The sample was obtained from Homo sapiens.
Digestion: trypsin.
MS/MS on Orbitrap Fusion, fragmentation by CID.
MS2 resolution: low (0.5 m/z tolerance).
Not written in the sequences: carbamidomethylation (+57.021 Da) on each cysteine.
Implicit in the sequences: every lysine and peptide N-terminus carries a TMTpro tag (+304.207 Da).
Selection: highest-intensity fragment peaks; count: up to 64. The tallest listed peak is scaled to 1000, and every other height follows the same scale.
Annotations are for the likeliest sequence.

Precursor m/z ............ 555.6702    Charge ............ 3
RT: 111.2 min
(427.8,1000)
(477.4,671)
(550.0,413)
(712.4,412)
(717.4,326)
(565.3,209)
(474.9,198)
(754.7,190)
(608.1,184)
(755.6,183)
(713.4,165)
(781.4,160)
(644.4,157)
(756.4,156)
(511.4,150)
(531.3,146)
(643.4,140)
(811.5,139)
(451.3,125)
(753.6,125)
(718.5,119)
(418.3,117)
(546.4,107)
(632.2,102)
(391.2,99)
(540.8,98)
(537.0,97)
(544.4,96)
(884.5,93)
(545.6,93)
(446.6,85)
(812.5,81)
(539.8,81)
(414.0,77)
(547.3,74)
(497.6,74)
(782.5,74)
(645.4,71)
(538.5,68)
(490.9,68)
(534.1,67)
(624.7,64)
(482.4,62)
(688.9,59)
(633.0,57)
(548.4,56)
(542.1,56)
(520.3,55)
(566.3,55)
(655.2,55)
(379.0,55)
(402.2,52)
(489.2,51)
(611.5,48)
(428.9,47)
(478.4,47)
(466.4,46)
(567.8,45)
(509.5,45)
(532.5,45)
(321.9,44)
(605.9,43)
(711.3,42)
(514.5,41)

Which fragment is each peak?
{"y3 +LNR": 402.2, "y4 +E": 531.3, "y5 +L": 644.4, "y6 +H": 781.4, "y6(2+)": 391.2, "b1 +L": 418.3, "b3 +PQ": 643.4, "b5 +LQ": 884.5, "b6(2+) +H": 511.4, "b8(2+) +LE": 632.2, "b9(2+) +L": 688.9, "y5 isotope": 645.4, "y6 isotope": 782.5}

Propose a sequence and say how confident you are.
LPQLQHLELNR
Chance of being right: 90%
Lower-ranked matches: GELIHVFNK [5%]

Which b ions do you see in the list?
b1, b3, b5, b6, b8 and b9.